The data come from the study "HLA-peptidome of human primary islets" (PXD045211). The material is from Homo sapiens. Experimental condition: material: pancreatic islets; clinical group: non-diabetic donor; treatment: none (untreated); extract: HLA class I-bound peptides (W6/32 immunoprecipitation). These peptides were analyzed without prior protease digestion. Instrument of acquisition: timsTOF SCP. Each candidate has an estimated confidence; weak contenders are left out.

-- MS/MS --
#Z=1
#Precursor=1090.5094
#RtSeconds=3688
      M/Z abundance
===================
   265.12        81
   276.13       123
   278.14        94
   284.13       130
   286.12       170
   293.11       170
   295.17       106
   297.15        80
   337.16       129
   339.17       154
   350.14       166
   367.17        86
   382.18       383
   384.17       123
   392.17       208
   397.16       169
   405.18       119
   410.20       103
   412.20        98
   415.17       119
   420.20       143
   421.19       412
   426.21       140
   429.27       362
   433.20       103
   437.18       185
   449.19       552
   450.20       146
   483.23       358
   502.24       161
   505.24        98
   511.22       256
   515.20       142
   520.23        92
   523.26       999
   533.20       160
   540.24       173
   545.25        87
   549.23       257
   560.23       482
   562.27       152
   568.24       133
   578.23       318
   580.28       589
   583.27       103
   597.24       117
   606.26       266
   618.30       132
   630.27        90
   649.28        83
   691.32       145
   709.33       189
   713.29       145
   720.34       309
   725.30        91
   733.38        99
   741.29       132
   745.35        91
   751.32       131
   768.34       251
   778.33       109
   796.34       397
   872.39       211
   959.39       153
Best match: FAYEGPMYL [0.99]
Calculated mass: 1089.4841 Da | Error: +16.5 ppm | Explained intensity: 45% | Neutral mass: 1089.502 Da | Residues whose order the peaks leave open: F1-A2
Fragment assignments: 523.26 y4, 580.28 y5, 449.19 internal-GPMY, 796.34 b7, 382.18 b3, 511.22 b4, 768.34 a7, 872.39 y7, 392.17 internal-PMY, 709.33 y6, 540.24 a5, 286.12 internal-GPM, 350.14 internal-YEG, 959.39 b8, 450.20 internal-GPMY M+1, 691.32 y6-H2O, 426.21 y3, 568.24 b5, 415.17 internal-EGPM, 778.33 b7-H2O, 295.17 y2